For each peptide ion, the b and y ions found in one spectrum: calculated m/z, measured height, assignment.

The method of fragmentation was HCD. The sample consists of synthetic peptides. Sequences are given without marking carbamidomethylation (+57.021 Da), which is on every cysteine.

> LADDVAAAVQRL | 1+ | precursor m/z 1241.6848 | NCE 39
132.10 2 y_1
185.13 27 b_2
288.20 11 y_2
300.16 19 b_3
415.18 55 b_4
416.26 10 y_3
514.25 17 b_5
515.33 6 y_4
585.29 18 b_6
586.37 7 y_5
656.33 19 b_7
657.40 6 y_6
727.36 9 b_8
728.44 5 y_7
826.43 2 b_9
827.51 68 y_8
942.54 33 y_9
1057.56 3 y_10
1110.59 4 b_11
1128.60 100 y_11

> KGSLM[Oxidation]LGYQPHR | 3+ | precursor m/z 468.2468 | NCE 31
175.12 24 y_1
186.12 1 b_2
205.12 11 y_3++
267.14 12 b_5++
312.18 8 y_2
323.68 1 b_6++
352.19 9 b_7++
386.24 18 b_4
409.23 100 y_3
533.28 21 b_5
537.29 18 y_4
546.28 1 b_10++
646.36 4 b_6
700.35 16 y_5
703.38 27 b_7
757.37 21 y_6
866.44 11 b_8
870.46 8 y_7
994.50 2 b_9

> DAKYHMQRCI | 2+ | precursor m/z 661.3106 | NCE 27
292.13 9 y_2
315.17 14 b_3
448.23 11 y_3
478.23 34 b_4
504.23 15 y_7++
568.28 60 y_8++
576.29 16 y_4
595.76 16 b_9++
603.80 100 y_9++
615.29 21 b_5
707.33 51 y_5
746.33 12 b_6
844.39 83 y_6
1007.45 78 y_7

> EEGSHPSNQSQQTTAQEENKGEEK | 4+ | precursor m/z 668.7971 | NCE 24
259.09 6 b_2
276.16 7 y_2
455.22 3 y_12+++
462.22 2 y_4
483.70 4 b_9++
497.90 5 y_13+++
527.22 6 b_10++
540.20 4 b_5
540.59 10 y_14+++
545.75 4 y_9++
569.60 11 y_15+++
581.27 12 y_10++
591.24 4 b_11++
612.29 4 y_16+++
631.80 29 y_11++
637.26 3 b_6
655.27 10 b_12++
682.32 85 y_12++
711.66 10 y_19+++
746.35 100 y_13++
799.68 4 b_22+++
805.37 28 y_22+++
810.38 56 y_14++
838.33 4 b_8
848.38 3 y_23+++
853.90 49 y_15++
917.92 3 y_16++
966.39 4 b_9
1053.42 2 b_10
1066.99 4 y_19++

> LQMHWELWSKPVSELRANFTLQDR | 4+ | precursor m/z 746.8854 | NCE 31
175.12 8 y_1
242.15 14 b_2
373.19 2 b_3
413.19 1 b_6++
510.25 4 b_4
549.29 13 y_14+++
562.77 1 b_8++
591.99 3 y_15+++
606.29 2 b_9++
617.34 12 y_10++
632.34 2 y_5
670.33 2 b_10++
681.86 1 y_11++
683.03 2 y_17+++
696.33 3 b_5
718.86 6 b_11++
720.72 3 y_18+++
725.38 14 y_12++
763.74 2 y_19+++
774.91 7 y_13++
779.40 1 y_6
823.44 100 y_14++
825.37 6 b_6
825.76 8 y_20+++
871.45 11 y_21+++
876.43 3 b_14++
887.48 5 y_15++
915.13 13 y_22+++
931.00 10 y_16++
938.46 11 b_7
1024.04 3 y_17++
1080.58 3 y_18++
1124.53 7 b_8
1145.10 2 y_19++
1211.57 6 b_9
1238.14 2 y_20++

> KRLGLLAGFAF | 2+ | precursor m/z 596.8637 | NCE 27
166.09 33 y_1
237.12 44 y_2
285.20 3 b_2
376.76 4 b_7++
384.19 3 y_3
398.29 2 b_3
405.27 8 b_8++
441.21 3 y_4
455.31 2 b_4
478.81 67 b_9++
512.25 3 y_5
514.32 100 b_10++
568.39 7 b_5
625.33 2 y_6
681.48 19 b_6
752.51 30 b_7
809.54 27 b_8
908.52 1 y_9
956.60 51 b_9
1027.64 23 b_10
1064.63 3 y_10

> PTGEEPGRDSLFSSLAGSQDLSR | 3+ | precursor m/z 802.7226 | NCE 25
175.12 5 y_1
199.11 20 b_2
256.13 3 b_3
262.15 7 y_2
309.66 1 y_5++
353.18 1 y_6++
375.24 9 y_3
385.17 13 b_4
412.70 1 b_8++
417.21 6 y_8++
470.21 3 b_9++
473.75 5 y_9++
490.26 6 y_4
513.73 4 b_10++
514.21 21 b_5
517.27 2 y_10++
560.78 2 y_11++
570.27 10 b_11++
611.27 1 b_6
618.32 10 y_5
634.32 2 y_12++
643.80 16 b_12++
687.32 16 b_13++
705.35 19 y_6
730.84 22 b_14++
762.37 100 y_7
787.38 17 b_15++
822.90 23 b_16++
824.39 7 b_8
833.41 84 y_8
851.41 4 b_17++
894.92 2 b_18++
898.45 1 y_17++
946.50 14 y_9
946.98 14 y_18++
958.95 1 b_19++
1011.50 5 y_19++
1016.47 2 b_20++
1026.45 2 b_10
1033.53 11 y_10
1104.53 13 y_21++
1120.56 12 y_11
1139.53 6 b_11
1155.05 6 y_22++
1267.63 4 y_12
1286.60 4 b_12
1373.63 2 b_13
1460.67 2 b_14

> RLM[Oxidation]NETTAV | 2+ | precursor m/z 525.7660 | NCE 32
118.09 73 y_1
189.12 91 y_2
266.14 3 b_4++
270.19 9 b_2
290.17 8 y_3
330.66 44 b_5++
381.18 9 b_6++
417.23 39 b_3
431.71 3 b_7++
531.27 53 b_4
660.31 73 b_5
761.36 47 b_6
862.41 100 b_7
933.45 70 b_8

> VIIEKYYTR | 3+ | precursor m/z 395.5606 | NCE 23
175.12 1 y_1
213.16 11 b_2
276.17 2 y_2
301.65 1 y_4++
326.24 1 b_3
365.70 12 y_5++
430.22 10 y_6++
439.23 6 y_3
455.29 1 b_4
486.76 100 y_7++
543.30 37 y_8++
602.29 14 y_4
730.39 14 y_5
859.43 8 y_6
972.51 1 y_7

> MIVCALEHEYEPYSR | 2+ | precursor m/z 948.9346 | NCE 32
175.12 11 y_1
245.13 70 b_2
262.15 6 y_2
344.20 19 b_3
425.21 4 y_3
504.23 9 b_4
522.27 100 y_4
540.74 15 y_8++
575.27 22 b_5
605.26 8 y_9++
651.31 20 y_5
661.80 7 y_10++
688.35 7 b_6
697.32 12 y_11++
777.34 50 y_12++
814.37 45 y_6
817.39 7 b_7
818.36 6 b_13++
826.87 61 y_13++
883.41 10 y_14++
943.42 43 y_7
954.45 15 b_8
1080.47 92 y_8
1083.50 14 b_9
1209.52 59 y_9
1246.56 12 b_10
1322.60 44 y_10
1375.60 22 b_11
1393.64 33 y_11
1553.67 40 y_12
1652.74 18 y_13